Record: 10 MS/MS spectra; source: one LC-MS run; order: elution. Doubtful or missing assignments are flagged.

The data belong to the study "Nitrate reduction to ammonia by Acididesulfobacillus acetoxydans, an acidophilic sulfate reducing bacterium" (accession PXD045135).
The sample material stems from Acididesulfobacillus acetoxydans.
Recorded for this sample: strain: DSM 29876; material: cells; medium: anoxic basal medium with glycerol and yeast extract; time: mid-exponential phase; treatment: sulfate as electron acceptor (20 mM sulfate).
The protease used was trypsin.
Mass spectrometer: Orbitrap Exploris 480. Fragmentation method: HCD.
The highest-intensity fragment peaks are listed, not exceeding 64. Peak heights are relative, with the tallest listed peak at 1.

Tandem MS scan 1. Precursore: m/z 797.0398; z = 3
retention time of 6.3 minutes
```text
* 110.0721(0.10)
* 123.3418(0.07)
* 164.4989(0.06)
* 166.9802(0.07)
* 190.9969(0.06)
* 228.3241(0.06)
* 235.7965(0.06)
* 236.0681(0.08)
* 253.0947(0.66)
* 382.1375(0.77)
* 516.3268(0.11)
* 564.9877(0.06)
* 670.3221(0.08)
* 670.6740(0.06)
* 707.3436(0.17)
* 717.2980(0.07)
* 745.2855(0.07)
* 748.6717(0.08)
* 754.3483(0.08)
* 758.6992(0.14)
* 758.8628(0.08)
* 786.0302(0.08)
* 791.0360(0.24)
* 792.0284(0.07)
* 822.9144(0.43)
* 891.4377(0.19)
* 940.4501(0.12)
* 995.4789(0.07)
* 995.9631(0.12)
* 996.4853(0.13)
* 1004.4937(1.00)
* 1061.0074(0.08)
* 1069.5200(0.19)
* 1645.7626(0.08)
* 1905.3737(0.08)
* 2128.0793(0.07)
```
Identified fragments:
- imm H, 110.0721
- b2, 253.0947
- b3, 382.1375
- y4, 516.3268
- a6, 717.2980
- b6, 745.2855
- y19^3, 758.6992
- p-H2O^3, 791.0360
- y14^2, 822.9144
- y15^2, 891.4377
- y17-H2O^2, 995.4789
- y17-NH3^2, 995.9631
- y17^2, 1004.4937
Peptide candidates: {"DHEPEHPAAEEEHEHVVRNK": "90%"}

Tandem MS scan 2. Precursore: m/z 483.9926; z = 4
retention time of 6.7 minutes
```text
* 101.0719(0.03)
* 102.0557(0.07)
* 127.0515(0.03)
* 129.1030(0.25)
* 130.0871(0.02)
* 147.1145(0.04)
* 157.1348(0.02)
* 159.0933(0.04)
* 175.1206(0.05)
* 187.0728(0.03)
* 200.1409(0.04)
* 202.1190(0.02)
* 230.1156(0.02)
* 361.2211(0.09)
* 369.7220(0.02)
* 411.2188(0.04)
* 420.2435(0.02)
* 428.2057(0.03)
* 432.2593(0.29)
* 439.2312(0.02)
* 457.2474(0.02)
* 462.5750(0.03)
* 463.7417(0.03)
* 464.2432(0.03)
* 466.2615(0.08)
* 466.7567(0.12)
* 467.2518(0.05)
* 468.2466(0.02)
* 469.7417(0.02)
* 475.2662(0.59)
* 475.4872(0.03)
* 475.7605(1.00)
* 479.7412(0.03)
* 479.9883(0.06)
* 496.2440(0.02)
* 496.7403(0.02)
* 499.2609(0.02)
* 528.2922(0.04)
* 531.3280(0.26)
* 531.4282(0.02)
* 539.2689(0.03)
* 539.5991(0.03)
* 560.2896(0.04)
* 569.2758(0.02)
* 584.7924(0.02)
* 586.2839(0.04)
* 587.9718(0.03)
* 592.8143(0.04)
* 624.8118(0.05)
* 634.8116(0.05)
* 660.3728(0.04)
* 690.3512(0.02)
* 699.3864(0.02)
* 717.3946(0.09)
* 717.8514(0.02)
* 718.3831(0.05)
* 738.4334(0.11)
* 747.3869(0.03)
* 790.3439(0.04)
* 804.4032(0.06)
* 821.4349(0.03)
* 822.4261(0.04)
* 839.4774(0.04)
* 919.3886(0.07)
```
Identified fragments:
- imm Q, 101.0719
- imm E, 102.0557
- imm W, 159.0933
- y1, 175.1206
- y8-CH4SO^2, 464.2432
- y15^4, 469.7417
- p-NH3^4, 479.7412
- y8^2, 496.2440
- b5, 499.2609
- y5-CH4SO, 528.2922
- y9^2, 560.2896
- y14^3, 587.9718
- y10-CH4SO^2, 592.8143
- y10^2, 624.8118
- y11^2, 717.8514
Peptide candidates: {"GNKQAWEKDRQM(+15.99)AQAR": "90%"}

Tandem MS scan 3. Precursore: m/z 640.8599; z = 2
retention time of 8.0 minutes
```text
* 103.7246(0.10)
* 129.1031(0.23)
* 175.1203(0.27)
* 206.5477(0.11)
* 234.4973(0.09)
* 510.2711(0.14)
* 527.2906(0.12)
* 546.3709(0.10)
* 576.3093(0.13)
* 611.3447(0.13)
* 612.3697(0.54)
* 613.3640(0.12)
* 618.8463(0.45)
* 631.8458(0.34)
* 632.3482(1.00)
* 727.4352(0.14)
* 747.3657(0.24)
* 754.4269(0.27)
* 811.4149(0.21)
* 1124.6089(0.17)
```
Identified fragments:
- y1, 175.1203
- y5-NH3, 510.2711
- y5, 527.2906
- p-H2O^2, 631.8458
- p-NH3^2, 632.3482
- b7, 754.4269
- y11, 1124.6089
Peptide candidates: {"RQTPASLPPASR": "90%"}

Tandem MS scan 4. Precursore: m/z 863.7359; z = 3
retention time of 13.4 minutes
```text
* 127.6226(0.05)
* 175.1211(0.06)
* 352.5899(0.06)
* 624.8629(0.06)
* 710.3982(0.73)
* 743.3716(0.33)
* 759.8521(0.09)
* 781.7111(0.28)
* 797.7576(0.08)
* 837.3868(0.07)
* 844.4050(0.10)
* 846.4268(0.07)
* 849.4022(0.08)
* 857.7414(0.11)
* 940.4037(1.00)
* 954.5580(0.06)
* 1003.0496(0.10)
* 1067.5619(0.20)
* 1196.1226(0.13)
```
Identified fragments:
- y1, 175.1211
- y6, 710.3982
- y21^3, 781.7111
- p-H2O^3, 857.7414
- b17^2, 940.4037
Peptide candidates: {"MDDGSNYEGRGTERPVDPSHLTR": "60%"}

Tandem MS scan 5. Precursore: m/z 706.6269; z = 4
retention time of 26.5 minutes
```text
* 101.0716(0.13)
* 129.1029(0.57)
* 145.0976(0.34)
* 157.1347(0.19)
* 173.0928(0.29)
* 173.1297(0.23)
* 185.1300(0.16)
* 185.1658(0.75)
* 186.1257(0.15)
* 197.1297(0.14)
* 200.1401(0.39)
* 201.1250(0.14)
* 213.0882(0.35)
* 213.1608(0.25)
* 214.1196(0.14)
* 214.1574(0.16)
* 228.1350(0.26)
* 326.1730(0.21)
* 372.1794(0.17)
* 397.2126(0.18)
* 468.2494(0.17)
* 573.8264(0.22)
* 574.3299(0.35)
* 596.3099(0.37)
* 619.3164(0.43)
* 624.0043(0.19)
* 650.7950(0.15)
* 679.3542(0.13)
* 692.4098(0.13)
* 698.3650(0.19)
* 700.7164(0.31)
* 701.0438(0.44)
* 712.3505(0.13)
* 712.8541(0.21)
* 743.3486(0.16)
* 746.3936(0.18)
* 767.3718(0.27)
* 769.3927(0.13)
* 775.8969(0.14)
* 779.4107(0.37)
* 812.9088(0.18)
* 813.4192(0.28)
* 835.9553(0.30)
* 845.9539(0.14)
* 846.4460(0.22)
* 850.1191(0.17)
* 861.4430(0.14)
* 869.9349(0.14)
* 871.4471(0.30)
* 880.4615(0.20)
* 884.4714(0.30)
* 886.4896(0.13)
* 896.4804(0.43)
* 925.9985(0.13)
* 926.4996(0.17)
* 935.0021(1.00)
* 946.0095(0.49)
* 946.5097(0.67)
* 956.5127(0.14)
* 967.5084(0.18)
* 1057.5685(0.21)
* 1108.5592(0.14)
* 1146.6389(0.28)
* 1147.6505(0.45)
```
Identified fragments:
- imm Q, 101.0716
- y1-H2O, 129.1029
- a2, 185.1658
- y3-NH3^2, 200.1401
- b2, 213.1608
- internal IPD, 326.1730
- internal PDLA, 397.2126
- internal PDLAA, 468.2494
- internal PDLAAQ, 596.3099
- y5, 692.4098
- y13^2, 779.4107
- y14^2, 835.9553
- y16-H2O^2, 925.9985
- y16-NH3^2, 926.4996
- y16^2, 935.0021
- y7, 956.5127
- y8, 1057.5685
Peptide candidates: {"VIPDLAAQM(+15.99)PTISNNGKTYTFELRK": "90%"}

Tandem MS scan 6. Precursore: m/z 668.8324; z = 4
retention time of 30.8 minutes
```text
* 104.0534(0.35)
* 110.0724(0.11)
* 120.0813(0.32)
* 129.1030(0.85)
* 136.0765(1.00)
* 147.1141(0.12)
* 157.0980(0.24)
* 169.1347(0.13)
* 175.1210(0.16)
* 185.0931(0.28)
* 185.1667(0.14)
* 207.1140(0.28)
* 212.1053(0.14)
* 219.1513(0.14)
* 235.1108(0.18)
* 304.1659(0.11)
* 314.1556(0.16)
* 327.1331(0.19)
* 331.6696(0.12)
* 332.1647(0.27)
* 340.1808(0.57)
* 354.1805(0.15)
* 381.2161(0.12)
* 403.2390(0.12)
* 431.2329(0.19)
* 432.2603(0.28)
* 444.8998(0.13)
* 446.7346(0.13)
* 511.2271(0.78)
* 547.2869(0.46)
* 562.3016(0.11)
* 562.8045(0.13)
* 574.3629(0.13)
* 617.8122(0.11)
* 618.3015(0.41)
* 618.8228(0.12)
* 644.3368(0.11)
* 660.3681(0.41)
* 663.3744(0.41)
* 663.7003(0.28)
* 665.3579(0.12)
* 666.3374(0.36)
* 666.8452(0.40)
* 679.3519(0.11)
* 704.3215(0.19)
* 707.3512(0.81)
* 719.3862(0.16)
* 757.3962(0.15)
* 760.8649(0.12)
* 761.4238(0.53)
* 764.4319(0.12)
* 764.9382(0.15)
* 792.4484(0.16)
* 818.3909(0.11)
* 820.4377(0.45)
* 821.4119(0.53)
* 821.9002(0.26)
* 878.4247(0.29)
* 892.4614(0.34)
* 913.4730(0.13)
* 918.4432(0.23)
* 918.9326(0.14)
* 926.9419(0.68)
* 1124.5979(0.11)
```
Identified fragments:
- imm H, 110.0724
- imm F, 120.0813
- b6^2, 354.1805
- b4, 511.2271
- y5, 574.3629
- y16^3, 618.3015
- b6, 707.3512
- a7, 792.4484
- b7, 820.4377
- y15^2, 878.4247
- y16-NH3^2, 918.4432
- y16^2, 926.9419
Peptide candidates: {"(-17.03)-QERNPVIPDASGHDEWFHKLNSL": "60%"}

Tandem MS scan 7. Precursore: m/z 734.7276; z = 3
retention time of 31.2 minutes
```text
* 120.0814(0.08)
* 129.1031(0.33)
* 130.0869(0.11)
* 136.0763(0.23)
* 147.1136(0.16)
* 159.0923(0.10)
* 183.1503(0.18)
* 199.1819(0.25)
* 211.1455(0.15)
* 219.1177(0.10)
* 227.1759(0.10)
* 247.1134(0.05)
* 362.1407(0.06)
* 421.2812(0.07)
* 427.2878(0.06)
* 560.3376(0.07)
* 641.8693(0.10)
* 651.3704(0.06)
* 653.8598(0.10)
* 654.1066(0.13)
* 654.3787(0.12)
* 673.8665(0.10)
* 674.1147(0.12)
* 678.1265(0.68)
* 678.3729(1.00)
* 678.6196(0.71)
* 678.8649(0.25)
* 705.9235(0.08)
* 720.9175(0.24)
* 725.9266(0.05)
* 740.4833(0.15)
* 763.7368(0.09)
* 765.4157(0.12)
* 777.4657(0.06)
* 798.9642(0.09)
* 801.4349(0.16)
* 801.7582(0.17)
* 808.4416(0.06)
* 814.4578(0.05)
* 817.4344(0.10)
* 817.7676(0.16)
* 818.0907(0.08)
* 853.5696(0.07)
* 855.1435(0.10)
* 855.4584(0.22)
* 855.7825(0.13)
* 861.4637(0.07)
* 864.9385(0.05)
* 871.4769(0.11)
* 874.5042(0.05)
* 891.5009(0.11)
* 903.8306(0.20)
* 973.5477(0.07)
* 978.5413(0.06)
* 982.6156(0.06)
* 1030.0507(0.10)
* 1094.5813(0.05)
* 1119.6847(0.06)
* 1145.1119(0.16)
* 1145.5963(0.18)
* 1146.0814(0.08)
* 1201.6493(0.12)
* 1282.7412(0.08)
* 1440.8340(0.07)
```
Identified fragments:
- y1-H2O, 129.1031
- y1-NH3, 130.0869
- y1, 147.1136
- imm W, 159.0923
- a2, 219.1177
- b2, 247.1134
- b3, 362.1407
- y14^2, 720.9175
- y15^2, 777.4657
- y8, 874.5042
- y18^2, 978.5413
- y14, 1440.8340
Peptide candidates: {"M(+15.99)VDWTIPGEAVILGRAKDSK": "90%"}
Likely also present: LLPPIITENYGQWKYHEIPRAGVLK (4+), giving b2 227.1759, b4 421.2812, y7 740.4833, y8 853.5696, y9 982.6156, y11 1282.7412

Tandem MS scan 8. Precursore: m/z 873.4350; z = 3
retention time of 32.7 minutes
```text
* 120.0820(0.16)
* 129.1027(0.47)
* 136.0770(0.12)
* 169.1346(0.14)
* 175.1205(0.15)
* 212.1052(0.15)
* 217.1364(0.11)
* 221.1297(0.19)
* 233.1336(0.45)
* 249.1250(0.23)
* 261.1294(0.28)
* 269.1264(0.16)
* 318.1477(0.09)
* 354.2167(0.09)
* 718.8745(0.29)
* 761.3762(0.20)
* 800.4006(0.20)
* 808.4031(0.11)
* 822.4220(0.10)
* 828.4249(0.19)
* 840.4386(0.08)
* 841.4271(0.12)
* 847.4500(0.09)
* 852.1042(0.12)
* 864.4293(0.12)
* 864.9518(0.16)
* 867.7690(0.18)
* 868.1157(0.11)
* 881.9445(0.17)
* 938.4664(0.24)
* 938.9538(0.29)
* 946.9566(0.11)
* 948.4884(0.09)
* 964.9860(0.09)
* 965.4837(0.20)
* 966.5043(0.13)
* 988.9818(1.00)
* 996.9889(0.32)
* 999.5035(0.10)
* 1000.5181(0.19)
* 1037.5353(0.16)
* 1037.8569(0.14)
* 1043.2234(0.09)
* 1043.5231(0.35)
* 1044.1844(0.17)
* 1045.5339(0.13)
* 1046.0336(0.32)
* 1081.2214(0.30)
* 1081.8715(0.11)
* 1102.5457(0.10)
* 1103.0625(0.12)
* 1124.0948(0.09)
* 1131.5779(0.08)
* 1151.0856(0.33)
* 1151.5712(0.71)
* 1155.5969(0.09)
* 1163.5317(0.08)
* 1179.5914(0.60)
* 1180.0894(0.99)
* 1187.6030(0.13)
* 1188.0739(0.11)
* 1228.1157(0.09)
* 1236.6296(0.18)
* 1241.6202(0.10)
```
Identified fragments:
- imm F, 120.0820
- imm Y, 136.0770
- y1, 175.1205
- a2, 233.1336
- b2, 261.1294
- internal GPN, 269.1264
- b3, 318.1477
- y12^2, 718.8745
- y13^2, 800.4006
- p-CH4SO^3, 852.1042
- p-NH3^3, 867.7690
- y15^2, 938.4664
- y16^2, 988.9818
- y17^2, 1045.5339
- y17^2 iso1, 1046.0336
- y18^2, 1102.5457
- y19^2, 1151.0856
- y20^2, 1179.5914
- y20^2 iso1, 1180.0894
Peptide candidates: {"M(+15.99)LGPNITEFYPEEMPNLPPRTR": "90%"}

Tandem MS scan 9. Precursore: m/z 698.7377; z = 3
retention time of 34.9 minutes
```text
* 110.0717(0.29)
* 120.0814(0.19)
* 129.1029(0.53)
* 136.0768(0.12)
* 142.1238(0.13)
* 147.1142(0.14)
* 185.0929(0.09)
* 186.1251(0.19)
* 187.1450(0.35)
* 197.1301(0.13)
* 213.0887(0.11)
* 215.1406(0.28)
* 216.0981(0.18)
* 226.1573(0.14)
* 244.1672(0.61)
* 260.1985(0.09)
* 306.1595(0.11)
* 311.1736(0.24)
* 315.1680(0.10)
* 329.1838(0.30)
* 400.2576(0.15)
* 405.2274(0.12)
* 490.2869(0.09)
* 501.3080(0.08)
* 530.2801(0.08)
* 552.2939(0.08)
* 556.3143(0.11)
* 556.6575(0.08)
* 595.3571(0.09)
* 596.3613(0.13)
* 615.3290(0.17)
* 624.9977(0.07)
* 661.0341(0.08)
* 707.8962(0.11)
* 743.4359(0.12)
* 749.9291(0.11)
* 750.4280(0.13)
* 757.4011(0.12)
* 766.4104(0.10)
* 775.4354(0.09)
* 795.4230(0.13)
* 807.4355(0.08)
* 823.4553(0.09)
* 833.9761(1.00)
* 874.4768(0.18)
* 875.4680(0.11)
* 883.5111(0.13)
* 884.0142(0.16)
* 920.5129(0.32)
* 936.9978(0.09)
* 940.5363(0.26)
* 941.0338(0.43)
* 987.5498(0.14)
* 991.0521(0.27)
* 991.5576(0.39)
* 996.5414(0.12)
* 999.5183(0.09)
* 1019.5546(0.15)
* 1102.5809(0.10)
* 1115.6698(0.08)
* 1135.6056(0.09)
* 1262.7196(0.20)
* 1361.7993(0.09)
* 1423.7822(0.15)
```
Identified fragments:
- imm H, 110.0717
- imm F, 120.0814
- y1-H2O, 129.1029
- y1, 147.1142
- a2, 187.1450
- b2-H2O, 197.1301
- b2, 215.1406
- internal TN, 216.0981
- y2-H2O, 226.1573
- y2, 244.1672
- internal PAH, 306.1595
- b3-H2O, 311.1736
- internal TNV, 315.1680
- b3, 329.1838
- internal VPAH, 405.2274
- y5, 501.3080
- internal PAHVF, 552.2939
- y7, 743.4359
- y13^2, 749.9291
- y13^2 iso1, 750.4280
- y15^2, 833.9761
- y8, 874.4768
- y16^2, 883.5111
- y16^2 iso1, 884.0142
- y17^2, 940.5363
- y17^2 iso1, 941.0338
- y9, 987.5498
- y18^2, 991.0521
- y18^2 iso1, 991.5576
- y10, 1115.6698
- y11, 1262.7196
- y12, 1361.7993
Peptide candidates: {"ITNVPAHVFKIMELSGLPK": "99%"}

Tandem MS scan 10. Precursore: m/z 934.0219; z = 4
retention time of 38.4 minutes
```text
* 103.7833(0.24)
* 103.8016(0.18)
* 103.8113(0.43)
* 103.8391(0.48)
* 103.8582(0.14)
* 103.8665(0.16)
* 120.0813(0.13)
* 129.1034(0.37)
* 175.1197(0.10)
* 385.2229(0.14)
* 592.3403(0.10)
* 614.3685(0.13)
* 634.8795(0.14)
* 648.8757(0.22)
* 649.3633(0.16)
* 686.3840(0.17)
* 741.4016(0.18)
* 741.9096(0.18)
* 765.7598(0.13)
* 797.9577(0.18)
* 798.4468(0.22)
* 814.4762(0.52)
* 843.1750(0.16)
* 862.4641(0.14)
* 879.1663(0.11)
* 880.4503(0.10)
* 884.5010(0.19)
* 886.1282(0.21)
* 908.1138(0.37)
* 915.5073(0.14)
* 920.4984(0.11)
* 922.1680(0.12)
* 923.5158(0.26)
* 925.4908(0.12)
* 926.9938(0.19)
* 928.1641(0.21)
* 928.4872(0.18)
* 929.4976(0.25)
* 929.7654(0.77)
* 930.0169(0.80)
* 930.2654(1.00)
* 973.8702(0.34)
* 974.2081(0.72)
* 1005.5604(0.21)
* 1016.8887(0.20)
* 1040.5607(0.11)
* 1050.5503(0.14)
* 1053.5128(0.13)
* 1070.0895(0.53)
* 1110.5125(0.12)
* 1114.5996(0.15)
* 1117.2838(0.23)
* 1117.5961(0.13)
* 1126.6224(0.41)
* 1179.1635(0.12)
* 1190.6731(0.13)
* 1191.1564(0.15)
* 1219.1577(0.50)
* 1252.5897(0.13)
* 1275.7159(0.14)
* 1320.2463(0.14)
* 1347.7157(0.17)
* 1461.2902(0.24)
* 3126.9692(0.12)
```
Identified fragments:
- y1, 175.1197
- b3, 385.2229
- y5, 614.3685
- b12^2, 648.8757
- b6, 686.3840
- b14^2, 741.4016
- b14^2 iso1, 741.9096
- b15^2, 797.9577
- y15^2, 798.4468
- b7, 814.4762
- b16^2, 862.4641
- y17^2, 884.5010
- b17^2, 926.9938
- p-H2O^4, 929.4976
- p-NH3^4, 929.7654
- p-NH3^4 iso1, 930.0169
- p-NH3^4 iso2, 930.2654
- y28^3, 973.8702
- b28^3, 974.2081
- y19^2, 1005.5604
- b30^3, 1040.5607
- y20^2, 1070.0895
- y21-H2O^2, 1117.5961
- y21^2, 1126.6224
- y22^2, 1190.6731
- y23^2, 1219.1577
- y24^2, 1275.7159
- y26^2, 1347.7157
Peptide candidates: {"RLDSLTKPQGSLGQLEEIATRLGGIQGTAQPQITR": "90%"}